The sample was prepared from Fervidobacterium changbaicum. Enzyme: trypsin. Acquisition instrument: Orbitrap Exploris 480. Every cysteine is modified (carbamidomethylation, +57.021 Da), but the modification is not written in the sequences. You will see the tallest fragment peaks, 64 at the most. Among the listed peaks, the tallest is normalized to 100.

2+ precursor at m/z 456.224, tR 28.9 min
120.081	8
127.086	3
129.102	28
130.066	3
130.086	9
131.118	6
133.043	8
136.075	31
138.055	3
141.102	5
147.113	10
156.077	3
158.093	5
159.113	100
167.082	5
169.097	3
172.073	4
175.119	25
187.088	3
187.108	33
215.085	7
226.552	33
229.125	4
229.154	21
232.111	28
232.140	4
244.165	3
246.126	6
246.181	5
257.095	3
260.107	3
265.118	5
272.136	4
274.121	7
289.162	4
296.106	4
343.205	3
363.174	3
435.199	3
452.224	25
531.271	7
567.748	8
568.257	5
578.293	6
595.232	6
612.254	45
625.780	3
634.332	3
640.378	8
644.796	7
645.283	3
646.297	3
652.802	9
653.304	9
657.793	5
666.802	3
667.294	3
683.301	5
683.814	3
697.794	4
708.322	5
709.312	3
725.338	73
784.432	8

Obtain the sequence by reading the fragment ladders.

In neutral form, the 2+ precursor at m/z 456.224 has a mass of 910.433 Da.

The y series is read from the C-terminus and starts from water plus a proton (19.018):
y1 175.119: +156.101 = R
y2 289.162: +114.043 = N
y3 452.224: +163.062 = Y
y4 612.254: +160.030 = C(+57.02)
y5 725.338: +113.084 = L/I
From the final y ion to the whole peptide (MH+): 186.10 = maybe S + V; order not shown

So far the sequence reads <186.10>LCYNR, with masses in place of the unread parts. L stands for leucine or isoleucine, which have the same mass.

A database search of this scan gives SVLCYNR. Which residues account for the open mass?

- SV: calculated 186.100, observed 186.10
Whole peptide: calculated 910.433 Da, measured 910.433.

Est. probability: 0.99
Peak labels: y1 = 175.12, y2 = 289.16, y3 = 452.22, y4 = 612.25, y5 = 725.34, y5++ = 363.17, b2 = 187.11, y1-NH3 = 158.09, y2-NH3 = 272.14, y3-NH3 = 435.20, y4-NH3 = 595.23, b2-H2O = 169.10, a2 = 159.11, int. LC-CO = 246.13, int. LC = 274.12, immonium C(cam) = 133.04, immonium Y = 136.08